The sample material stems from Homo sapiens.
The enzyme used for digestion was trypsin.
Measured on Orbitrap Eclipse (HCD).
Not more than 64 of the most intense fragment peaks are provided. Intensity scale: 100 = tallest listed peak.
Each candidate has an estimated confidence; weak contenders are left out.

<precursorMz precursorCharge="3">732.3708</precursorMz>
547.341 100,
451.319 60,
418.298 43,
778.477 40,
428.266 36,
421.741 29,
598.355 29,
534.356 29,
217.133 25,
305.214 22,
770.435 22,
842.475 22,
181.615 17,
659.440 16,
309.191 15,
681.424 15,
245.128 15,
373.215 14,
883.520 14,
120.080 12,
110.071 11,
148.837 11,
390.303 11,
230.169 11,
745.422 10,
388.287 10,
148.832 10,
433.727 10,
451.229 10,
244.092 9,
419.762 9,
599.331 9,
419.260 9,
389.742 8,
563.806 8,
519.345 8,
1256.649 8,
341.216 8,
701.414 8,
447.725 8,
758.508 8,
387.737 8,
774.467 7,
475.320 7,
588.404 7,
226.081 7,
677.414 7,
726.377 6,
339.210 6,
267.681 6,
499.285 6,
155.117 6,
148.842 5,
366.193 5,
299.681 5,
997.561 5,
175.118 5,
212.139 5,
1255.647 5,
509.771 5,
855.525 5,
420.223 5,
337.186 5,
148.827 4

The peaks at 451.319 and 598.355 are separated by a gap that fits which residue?
The spacing comes out at 147.036. That corresponds to methionine (M) with oxidation, residue mass 147.035.

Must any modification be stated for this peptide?
Affirmative: a TMTpro tag on the N-terminus, phosphorylation on S5, oxidation on M12 and a TMTpro tag on K13.

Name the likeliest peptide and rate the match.
(+304.21)-IEPGS(+79.97)LNEEPFM(+15.99)K(+304.21) 99%

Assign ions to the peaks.
451.32: y1 | 598.36: y2 | 299.68: y2²⁺ | 745.42: y3 | 373.22: y3²⁺ | 842.48: y4 | 421.74: y4²⁺ | 418.30: b1 | 547.34: b2 | 701.41: b4 | 534.36: y2-CH4SO | 267.68: y2-CH4SO²⁺ | 681.42: y3-CH4SO | 341.22: y3-CH4SO²⁺ | 778.48: y4-CH4SO | 389.74: y4-CH4SO²⁺ | 770.44: b5-H3PO4 | 883.52: b6-H3PO4 | 997.56: b7-H3PO4 | 1255.65: b9-H3PO4 | 390.30: a1 | 519.35: a2 | 217.13: internal-PF-CO | 226.08: internal-NE-H2O | 244.09: internal-NE | 245.13: internal-PF | 120.08: imm(F) | 305.21: intact tag

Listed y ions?
y1, y2, y3 and y4.